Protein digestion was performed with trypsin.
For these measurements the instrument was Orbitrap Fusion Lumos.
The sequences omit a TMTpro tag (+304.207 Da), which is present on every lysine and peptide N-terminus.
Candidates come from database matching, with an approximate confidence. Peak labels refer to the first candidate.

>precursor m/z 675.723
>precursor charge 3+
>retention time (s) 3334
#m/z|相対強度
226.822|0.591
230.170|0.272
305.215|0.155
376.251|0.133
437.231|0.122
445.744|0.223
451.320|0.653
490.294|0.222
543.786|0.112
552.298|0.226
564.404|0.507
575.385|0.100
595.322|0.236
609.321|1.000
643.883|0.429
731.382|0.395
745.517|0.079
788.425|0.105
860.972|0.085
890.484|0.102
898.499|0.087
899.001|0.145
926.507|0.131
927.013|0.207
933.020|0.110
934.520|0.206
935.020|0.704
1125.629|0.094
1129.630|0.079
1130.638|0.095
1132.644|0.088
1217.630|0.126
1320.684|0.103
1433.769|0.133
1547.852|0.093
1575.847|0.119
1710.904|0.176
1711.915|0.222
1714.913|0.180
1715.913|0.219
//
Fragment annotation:
y1	451.32
y2	564.40
b4	890.48
b4²⁺	445.74
b6²⁺	552.30
b7	1217.63
b7²⁺	609.32
b9²⁺	731.38
b4-NH3²⁺	437.23
b6-NH3²⁺	543.79
tag ion	305.22
Suggested sequence: HRYEVNNMLLK [firm]
Molecular formula: C78[13C]14H151N21[15N]4O23S
Theoretical neutral mass: 2024.1486 Da
Share of listed intensity explained: 40%
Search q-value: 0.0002
Neutral mass: 2024.147 Da
Residues the ladder does not order: H1-E4, V5-N6, M8-L9